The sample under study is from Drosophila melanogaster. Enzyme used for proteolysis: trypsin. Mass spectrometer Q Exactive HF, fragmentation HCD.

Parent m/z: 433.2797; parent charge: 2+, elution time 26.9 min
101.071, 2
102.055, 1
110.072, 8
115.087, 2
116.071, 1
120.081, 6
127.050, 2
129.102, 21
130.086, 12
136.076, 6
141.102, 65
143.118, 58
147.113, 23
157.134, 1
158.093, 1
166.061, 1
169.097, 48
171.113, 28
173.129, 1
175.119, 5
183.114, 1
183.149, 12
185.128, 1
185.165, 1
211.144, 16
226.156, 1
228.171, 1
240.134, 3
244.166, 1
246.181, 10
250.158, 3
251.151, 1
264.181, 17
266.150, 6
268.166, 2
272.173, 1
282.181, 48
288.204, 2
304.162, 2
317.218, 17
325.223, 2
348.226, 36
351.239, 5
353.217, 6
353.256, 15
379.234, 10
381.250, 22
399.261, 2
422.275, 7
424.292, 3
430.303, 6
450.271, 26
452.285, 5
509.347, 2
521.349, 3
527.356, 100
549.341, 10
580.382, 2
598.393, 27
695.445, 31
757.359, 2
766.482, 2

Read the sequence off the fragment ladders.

The precursor appears at m/z 433.2797 with charge 2+; its neutral mass is 864.545 Da.

The y ladder begins at 19.018 (water plus a proton) and is read from the C-terminus:
y1 147.113: +128.095 = K
y2 246.181: +99.068 = V
y3 317.218: +71.037 = A
y4 430.303: +113.085 = L/I
y5 527.356: +97.053 = P
y6 598.393: +71.037 = A
y7 695.445: +97.052 = P
y8 766.482: +71.037 = A
Remaining mass between the last y ion and MH+: 99.07 = V

b ions: N-terminus first, starting mass one proton (1.007):
b2 171.113: +170.106 = a gap, perhaps A + V, or G + L/I
b3 268.166: +97.053 = P
b ion 549.341: +281.175 = an unread stretch
How far from the last b ion to MH+ minus water? 298.20 = an unread stretch

The peptide that matches is VAPAPLAVK, with a calculated mass of 864.543 Da. The steps do not tell L from I, so the letters chosen there are not shown by the ladders.

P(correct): 99%
Peak annotations:
mz,ion
129.102,y_1-18
130.086,y_1-17
141.102,internal-AP-28
143.118,a_2
147.113,y_1
157.134,internal-LA-28
169.097,internal-AP
171.113,b_2
183.149,internal-PL-28
185.128,internal-LA
211.144,internal-PL
228.171,y_2-18
240.134,internal-APA
246.181,y_2
250.158,b_3-18
264.181,y_5^2+
266.150,internal-PAP
268.166,b_3
282.181,internal-APL
317.218,y_3
348.226,y_7^2+
353.217,internal-APLA
379.234,internal-PAPL
381.250,internal-PLAV
430.303,y_4
450.271,internal-PAPLA
527.356,y_5
549.341,b_6
598.393,y_6
695.445,y_7
766.482,y_8